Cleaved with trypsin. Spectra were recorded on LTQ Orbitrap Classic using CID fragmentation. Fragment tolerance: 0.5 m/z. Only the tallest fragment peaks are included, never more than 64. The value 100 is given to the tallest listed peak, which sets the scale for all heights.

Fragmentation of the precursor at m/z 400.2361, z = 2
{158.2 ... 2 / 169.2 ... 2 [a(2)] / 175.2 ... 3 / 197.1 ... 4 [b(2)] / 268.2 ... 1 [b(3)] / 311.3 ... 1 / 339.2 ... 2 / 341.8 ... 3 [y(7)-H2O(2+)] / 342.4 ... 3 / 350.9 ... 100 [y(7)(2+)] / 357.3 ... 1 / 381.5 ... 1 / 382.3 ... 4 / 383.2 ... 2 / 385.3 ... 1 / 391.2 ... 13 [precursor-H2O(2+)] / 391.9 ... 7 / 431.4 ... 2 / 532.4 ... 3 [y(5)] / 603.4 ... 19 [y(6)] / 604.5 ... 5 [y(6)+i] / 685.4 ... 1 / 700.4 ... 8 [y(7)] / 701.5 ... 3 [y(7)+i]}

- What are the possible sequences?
  VPATINGK [firm]

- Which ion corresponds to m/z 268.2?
  That's b(3) at m/z 268.2, in other words the first 3 residues (VPA), charge 1+.

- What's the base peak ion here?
  Identity of m/z 350.9: y(7)(2+) - the last 7 residues (PATINGK), charge 2+.

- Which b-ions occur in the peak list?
  b2 and b3.